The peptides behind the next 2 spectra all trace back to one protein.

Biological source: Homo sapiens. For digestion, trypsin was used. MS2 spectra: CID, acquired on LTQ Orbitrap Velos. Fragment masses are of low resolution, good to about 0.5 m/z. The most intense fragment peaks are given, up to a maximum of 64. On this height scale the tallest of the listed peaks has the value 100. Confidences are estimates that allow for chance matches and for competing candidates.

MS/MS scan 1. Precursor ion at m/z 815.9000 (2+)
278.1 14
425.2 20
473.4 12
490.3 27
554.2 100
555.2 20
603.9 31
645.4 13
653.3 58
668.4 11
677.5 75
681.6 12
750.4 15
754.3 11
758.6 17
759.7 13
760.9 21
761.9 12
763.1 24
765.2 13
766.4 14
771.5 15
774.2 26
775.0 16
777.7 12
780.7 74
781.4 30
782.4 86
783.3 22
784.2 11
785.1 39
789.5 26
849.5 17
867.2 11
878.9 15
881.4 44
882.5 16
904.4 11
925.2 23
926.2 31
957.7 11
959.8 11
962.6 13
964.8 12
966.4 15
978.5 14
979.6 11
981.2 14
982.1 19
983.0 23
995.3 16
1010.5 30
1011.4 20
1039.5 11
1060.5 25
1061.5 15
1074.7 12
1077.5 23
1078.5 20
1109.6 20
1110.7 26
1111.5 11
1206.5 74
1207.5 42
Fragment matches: 554.2 is y4, 782.4 is y6, 677.5 is y11++, 1206.5 is y10, 653.3 is y5, 881.4 is y7, 1207.5 is y10 M+1, 603.9 is y10++, 1010.5 is y8, 1060.5 is b9-NH3, 1077.5 is b9, 783.3 is y6 M+1, 425.2 is b3, 1011.4 is y8 M+1, 1078.5 is b9 M+1, 1109.6 is y9, 555.2 is y4 M+1, 849.5 is b7, 882.5 is y7 M+1, 1061.5 is b9-NH3 M+1, 750.4 is b6, 978.5 is b8, 278.1 is b2, 979.6 is b8 M+1
Possible sequences:
1. YNFPVEVEVPM(ox)ER(+6) 99%

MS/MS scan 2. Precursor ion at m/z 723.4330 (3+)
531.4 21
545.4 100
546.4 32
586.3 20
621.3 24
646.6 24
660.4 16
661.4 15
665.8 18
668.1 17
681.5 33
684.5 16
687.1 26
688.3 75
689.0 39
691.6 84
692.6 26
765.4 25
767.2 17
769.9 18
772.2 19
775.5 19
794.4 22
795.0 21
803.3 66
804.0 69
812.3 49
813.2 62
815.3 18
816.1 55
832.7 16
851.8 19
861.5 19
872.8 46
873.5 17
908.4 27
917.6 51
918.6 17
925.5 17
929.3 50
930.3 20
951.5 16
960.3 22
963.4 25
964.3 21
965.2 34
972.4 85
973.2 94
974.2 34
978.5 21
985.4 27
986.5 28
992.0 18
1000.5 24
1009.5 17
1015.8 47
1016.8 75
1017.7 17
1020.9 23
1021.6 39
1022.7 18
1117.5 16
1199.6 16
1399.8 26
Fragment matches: 545.4 is y5, 972.4 is y18++, 816.1 is y15++, 917.6 is b17++, 929.3 is y17++, 812.3 is b15++, 872.8 is y16++, 1021.6 is y9, 965.2 is b18-H2O++, 546.4 is y5 M+1, 765.4 is y14++, 621.3 is b6-H2O, 861.5 is b16++, 1022.7 is y9 M+1, 1009.5 is b19++, 660.4 is y6 or y12++
Possible sequences:
1. HSSLITPLQAVAQR(+6)DPIIAK(+4) 99%

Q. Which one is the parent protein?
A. DNA-dependent protein kinase catalytic subunit (PRKDC, P78527).